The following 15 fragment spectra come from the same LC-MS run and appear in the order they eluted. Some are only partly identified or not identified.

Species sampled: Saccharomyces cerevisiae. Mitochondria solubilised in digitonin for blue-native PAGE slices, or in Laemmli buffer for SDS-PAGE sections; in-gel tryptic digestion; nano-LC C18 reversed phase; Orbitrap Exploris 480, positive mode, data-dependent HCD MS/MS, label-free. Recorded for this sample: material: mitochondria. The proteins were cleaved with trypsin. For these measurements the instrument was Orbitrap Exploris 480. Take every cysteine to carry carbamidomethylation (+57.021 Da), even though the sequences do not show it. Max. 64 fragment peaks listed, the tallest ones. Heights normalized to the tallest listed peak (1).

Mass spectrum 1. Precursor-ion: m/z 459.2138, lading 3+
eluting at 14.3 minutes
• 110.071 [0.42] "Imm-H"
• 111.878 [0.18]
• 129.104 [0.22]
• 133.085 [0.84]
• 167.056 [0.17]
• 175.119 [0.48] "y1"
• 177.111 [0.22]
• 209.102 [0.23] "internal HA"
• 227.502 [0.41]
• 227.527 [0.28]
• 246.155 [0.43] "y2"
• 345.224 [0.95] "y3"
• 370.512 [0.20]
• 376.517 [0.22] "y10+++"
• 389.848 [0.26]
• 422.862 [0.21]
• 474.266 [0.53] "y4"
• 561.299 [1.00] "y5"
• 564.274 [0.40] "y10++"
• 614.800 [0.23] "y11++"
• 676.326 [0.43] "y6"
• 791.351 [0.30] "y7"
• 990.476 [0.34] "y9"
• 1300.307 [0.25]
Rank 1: M[Oxidation]THAKDDSEVAR (prob. 0.99)
Backbone bonds with an ion: 10 of 11

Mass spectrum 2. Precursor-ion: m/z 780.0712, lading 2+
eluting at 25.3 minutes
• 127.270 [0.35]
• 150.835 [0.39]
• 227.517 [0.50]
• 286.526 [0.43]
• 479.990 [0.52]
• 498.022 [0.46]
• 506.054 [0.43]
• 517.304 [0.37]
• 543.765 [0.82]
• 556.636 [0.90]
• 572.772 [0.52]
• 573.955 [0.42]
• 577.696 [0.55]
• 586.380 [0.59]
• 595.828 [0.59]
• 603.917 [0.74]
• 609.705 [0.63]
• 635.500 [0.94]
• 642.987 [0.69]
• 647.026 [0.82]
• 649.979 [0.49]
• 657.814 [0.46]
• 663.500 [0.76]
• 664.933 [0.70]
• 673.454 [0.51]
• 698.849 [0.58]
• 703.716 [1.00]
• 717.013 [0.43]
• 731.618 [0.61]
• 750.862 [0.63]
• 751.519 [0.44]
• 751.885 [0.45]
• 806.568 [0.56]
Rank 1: unassigned

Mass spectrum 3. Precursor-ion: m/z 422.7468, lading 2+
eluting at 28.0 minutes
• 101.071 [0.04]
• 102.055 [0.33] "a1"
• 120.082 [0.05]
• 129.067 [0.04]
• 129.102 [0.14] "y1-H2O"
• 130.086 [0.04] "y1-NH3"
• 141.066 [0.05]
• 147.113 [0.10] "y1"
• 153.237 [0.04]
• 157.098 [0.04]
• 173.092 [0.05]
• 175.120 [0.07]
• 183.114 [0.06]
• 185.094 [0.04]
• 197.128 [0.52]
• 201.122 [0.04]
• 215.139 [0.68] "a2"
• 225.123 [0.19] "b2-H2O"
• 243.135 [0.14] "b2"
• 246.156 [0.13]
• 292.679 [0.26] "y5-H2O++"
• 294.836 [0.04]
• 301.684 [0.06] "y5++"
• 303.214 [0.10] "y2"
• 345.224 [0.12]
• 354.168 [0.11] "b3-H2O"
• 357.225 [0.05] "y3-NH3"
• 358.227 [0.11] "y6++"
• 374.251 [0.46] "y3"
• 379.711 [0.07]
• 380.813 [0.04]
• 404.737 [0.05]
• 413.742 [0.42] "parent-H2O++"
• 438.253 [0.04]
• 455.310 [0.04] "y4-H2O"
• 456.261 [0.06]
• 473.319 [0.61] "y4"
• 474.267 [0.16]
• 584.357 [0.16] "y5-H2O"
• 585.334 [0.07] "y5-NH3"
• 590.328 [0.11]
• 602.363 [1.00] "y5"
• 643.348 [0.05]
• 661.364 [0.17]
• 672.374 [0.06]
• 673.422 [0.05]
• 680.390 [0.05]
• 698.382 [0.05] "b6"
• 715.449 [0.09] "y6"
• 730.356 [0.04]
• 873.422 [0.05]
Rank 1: ELEVARK (prob. 0.99)
Backbone bonds with an ion: 6 of 6

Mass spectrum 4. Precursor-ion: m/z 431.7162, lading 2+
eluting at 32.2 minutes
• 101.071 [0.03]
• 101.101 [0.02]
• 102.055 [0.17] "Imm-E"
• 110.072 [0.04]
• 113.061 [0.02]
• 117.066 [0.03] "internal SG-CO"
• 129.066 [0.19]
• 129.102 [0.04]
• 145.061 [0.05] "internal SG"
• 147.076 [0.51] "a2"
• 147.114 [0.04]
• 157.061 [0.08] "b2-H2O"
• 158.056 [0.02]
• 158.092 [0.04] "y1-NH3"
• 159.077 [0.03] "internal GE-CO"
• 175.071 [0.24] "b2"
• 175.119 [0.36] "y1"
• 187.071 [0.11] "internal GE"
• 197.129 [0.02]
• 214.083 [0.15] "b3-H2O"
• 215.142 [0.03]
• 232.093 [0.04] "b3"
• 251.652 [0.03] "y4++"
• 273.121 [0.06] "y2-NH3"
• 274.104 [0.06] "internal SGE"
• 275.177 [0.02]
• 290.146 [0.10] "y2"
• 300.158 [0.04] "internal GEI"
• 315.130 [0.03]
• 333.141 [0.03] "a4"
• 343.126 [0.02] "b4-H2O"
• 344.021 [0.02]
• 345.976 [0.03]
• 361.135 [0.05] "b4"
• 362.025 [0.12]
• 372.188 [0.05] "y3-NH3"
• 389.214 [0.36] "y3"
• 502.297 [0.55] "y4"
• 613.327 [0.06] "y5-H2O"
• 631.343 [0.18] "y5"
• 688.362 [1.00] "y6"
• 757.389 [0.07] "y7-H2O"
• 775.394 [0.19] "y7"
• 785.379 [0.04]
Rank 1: SSGEIVDR (prob. 0.99)
Backbone bonds with an ion: 7 of 7

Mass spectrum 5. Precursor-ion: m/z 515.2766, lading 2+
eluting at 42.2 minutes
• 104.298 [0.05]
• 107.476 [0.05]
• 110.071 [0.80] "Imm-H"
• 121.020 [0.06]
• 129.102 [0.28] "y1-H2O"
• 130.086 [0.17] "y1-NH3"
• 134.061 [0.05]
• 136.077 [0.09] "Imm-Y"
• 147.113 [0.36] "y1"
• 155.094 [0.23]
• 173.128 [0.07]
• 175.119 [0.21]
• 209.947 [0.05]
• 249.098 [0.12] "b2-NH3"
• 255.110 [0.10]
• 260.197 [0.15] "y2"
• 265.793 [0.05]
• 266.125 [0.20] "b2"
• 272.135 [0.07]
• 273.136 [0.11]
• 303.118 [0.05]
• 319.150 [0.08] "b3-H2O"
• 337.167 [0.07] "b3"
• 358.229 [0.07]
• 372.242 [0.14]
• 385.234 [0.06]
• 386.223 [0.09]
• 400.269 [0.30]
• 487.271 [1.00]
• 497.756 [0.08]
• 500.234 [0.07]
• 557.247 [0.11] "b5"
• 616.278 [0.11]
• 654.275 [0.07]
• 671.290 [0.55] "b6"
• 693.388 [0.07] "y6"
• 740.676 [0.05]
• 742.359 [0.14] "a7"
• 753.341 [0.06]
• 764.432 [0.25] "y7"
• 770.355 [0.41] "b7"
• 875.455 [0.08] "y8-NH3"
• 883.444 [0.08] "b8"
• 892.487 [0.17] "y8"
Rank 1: HQAYGNVIK (prob. 0.99)
Backbone bonds with an ion: 7 of 8

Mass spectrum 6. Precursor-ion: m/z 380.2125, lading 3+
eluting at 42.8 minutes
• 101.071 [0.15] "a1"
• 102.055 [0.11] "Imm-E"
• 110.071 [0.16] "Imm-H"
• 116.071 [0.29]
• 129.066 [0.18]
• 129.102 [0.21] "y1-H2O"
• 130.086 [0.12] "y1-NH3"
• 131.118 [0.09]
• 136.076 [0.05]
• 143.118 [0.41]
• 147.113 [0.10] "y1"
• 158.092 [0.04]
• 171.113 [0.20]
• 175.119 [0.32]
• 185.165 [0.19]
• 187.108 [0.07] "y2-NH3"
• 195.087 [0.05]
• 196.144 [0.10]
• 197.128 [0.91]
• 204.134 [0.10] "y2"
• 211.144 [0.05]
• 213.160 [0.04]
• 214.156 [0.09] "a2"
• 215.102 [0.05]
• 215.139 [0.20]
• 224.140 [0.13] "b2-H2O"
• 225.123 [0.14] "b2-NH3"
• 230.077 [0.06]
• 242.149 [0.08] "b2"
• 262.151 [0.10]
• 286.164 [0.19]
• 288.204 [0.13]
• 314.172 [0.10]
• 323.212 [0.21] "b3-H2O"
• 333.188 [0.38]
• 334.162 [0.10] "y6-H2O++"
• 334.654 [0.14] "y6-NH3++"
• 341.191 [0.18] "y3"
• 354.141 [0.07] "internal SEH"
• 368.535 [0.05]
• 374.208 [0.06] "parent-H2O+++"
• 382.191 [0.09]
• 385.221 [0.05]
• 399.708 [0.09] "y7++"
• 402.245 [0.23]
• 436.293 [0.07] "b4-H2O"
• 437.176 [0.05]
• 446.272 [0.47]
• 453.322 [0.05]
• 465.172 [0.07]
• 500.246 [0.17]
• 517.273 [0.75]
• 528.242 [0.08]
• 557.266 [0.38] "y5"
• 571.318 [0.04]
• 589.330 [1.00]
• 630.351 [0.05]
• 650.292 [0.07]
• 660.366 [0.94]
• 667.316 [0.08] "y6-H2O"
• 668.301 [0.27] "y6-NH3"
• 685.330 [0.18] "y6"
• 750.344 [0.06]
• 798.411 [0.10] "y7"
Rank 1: QLVLQSEHGK (prob. 0.99)
Backbone bonds with an ion: 7 of 9

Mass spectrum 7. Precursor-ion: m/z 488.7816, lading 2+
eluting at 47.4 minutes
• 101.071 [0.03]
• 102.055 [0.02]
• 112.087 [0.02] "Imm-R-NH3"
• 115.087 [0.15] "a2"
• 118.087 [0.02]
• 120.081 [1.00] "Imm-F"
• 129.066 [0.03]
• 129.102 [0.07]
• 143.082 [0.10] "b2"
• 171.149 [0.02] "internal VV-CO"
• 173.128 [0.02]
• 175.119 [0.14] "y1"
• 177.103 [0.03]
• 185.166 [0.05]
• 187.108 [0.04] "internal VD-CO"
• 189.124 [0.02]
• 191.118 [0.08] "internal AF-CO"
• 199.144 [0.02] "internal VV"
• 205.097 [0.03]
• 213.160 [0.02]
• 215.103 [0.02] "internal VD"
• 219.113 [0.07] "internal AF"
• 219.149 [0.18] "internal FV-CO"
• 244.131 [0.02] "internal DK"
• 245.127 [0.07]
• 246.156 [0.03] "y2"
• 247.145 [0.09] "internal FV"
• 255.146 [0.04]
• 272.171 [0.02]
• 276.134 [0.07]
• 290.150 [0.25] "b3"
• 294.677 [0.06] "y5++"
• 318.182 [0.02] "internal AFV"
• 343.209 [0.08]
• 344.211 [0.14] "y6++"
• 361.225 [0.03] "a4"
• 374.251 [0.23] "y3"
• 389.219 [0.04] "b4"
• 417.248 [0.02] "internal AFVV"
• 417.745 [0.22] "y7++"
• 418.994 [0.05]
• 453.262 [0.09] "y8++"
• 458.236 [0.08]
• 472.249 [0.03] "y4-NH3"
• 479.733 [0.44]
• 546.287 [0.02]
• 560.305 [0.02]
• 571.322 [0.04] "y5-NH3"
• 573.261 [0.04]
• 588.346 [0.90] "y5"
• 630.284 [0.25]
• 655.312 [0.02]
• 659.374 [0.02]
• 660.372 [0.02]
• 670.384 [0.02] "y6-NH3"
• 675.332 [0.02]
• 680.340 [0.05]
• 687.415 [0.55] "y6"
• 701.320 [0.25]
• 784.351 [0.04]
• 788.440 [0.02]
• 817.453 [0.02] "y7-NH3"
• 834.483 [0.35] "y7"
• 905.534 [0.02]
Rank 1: AAFVVDKAR (prob. 0.99)
Backbone bonds with an ion: 7 of 8

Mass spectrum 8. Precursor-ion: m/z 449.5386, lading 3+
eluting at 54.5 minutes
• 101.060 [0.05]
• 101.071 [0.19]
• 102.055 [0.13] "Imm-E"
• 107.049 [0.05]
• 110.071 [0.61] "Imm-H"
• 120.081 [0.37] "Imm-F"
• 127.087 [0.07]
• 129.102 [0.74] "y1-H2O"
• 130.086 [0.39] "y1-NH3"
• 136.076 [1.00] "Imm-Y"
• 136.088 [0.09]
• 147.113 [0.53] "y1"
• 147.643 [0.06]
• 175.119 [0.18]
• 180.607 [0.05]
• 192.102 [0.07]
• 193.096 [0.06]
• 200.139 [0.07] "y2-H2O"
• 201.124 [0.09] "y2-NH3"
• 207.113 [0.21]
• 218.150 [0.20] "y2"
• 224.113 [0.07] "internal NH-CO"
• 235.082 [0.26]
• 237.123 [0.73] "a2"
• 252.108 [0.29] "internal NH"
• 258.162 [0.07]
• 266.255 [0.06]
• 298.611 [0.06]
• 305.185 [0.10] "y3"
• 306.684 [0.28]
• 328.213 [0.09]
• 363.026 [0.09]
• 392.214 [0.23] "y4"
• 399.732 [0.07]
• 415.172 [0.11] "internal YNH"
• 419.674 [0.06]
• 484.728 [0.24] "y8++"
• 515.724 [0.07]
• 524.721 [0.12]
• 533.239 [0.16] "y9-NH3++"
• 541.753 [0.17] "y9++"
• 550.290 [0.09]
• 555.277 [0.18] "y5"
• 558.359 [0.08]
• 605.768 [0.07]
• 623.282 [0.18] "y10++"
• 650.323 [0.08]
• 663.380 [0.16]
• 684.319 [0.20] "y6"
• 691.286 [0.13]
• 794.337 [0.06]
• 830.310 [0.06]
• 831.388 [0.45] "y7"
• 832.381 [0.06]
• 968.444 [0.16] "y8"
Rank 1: TYNHFEYSSAK (prob. 0.99)
Backbone bonds with an ion: 10 of 10

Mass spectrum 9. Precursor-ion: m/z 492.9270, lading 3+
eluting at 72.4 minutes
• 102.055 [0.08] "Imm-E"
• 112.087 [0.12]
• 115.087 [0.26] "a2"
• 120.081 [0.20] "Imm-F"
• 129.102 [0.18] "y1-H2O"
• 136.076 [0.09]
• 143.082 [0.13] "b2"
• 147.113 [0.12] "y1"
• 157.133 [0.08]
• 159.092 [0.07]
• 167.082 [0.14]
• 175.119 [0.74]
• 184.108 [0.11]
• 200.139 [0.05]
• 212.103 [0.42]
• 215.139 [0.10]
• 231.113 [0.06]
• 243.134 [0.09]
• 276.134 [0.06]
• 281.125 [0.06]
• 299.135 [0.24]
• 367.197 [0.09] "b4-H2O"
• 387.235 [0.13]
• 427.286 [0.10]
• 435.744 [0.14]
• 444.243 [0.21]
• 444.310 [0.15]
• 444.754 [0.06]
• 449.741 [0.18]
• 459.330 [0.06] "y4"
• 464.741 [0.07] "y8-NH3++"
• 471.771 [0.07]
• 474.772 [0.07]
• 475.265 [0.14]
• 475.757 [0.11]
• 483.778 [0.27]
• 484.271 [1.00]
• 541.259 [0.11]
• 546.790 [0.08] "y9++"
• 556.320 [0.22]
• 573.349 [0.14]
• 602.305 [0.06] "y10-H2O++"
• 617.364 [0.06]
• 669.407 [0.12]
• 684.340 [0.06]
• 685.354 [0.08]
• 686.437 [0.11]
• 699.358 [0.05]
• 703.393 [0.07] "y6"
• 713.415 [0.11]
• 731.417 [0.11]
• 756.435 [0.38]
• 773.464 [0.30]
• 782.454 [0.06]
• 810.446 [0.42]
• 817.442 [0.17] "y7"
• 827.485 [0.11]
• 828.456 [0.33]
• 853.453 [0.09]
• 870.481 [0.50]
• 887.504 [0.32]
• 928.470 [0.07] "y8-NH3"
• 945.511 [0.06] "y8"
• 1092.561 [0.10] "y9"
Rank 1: AAIEFQNEDLAKK (prob. 0.90)
Backbone bonds with an ion: 7 of 12

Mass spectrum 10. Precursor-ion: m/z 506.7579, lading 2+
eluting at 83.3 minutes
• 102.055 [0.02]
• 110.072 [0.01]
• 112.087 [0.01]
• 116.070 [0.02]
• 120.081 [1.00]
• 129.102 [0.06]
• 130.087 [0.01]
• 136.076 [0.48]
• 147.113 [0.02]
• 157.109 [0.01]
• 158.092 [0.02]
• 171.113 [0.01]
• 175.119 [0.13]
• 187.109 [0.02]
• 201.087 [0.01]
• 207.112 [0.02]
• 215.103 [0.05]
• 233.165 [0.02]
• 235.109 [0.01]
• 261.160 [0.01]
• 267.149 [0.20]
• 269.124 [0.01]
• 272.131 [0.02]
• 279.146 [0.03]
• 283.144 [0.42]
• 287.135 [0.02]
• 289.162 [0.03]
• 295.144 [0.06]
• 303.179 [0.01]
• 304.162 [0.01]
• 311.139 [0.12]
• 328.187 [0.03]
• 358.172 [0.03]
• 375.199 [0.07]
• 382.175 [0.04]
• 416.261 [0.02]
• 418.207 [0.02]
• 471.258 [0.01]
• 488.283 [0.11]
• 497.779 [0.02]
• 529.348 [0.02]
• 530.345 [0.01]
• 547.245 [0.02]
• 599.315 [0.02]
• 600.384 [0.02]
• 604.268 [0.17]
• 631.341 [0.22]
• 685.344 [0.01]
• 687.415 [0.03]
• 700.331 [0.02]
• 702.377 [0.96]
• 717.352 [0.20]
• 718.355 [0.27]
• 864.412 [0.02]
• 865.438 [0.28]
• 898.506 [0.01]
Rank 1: not identified

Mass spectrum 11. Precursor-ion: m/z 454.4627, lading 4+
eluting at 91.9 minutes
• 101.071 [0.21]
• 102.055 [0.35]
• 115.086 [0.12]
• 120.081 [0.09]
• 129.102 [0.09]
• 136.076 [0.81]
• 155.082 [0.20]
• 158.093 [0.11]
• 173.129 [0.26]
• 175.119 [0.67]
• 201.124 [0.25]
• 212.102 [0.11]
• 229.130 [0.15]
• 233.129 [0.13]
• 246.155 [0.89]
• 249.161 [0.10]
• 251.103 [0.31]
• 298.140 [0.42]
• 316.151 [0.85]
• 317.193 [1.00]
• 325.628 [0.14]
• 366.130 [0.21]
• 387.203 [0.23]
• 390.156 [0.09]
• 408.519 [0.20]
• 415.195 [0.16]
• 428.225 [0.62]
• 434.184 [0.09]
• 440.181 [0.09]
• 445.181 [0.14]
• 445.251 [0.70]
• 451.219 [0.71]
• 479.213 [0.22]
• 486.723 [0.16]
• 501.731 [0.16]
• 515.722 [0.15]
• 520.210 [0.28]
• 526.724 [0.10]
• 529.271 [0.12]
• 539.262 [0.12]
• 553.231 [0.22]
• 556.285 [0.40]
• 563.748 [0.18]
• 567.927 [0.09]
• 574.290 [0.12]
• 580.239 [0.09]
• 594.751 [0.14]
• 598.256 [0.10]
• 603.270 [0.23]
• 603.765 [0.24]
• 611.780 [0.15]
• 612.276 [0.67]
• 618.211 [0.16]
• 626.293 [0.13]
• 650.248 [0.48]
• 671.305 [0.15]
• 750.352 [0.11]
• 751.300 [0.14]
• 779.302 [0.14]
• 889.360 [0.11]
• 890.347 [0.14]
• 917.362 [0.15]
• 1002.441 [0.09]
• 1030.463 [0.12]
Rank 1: unassigned

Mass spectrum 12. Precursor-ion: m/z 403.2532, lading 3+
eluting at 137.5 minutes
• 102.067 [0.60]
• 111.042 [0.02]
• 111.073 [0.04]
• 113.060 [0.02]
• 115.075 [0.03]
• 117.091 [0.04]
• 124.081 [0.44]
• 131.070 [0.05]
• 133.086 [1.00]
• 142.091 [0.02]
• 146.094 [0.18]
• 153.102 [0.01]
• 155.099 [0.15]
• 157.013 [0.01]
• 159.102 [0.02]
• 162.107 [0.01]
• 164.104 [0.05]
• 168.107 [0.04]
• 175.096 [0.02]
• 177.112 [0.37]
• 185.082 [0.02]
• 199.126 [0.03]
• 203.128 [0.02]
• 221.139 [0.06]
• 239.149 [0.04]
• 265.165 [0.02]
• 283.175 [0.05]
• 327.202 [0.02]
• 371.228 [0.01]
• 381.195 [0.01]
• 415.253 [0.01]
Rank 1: unassigned

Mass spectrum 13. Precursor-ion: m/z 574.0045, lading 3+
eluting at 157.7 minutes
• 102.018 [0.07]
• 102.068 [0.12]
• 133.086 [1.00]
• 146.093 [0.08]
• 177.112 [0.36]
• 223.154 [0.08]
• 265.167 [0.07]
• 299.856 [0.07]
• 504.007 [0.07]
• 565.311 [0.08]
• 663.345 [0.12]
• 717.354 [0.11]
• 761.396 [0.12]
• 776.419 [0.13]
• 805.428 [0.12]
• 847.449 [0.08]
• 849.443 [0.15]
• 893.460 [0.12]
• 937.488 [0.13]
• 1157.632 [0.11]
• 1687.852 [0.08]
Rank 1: unknown

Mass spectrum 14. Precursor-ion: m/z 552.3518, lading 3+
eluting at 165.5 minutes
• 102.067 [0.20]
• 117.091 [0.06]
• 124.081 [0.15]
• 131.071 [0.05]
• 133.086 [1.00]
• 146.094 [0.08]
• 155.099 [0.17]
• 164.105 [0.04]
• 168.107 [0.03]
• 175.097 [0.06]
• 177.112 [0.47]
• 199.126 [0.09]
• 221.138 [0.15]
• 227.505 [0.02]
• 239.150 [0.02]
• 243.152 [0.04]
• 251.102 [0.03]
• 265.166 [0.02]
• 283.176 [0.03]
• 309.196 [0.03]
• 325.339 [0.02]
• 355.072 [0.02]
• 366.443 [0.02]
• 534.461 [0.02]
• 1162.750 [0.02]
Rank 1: unknown

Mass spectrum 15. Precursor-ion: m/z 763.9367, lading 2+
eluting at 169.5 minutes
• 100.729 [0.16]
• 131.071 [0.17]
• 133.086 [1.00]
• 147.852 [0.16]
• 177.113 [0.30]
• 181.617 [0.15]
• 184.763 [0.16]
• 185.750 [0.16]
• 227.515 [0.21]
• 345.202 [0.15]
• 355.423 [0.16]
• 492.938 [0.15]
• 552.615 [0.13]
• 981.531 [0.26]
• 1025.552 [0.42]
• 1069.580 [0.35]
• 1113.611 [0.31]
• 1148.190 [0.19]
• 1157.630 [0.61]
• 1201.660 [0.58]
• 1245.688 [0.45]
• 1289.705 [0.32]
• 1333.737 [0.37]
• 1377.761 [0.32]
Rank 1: none found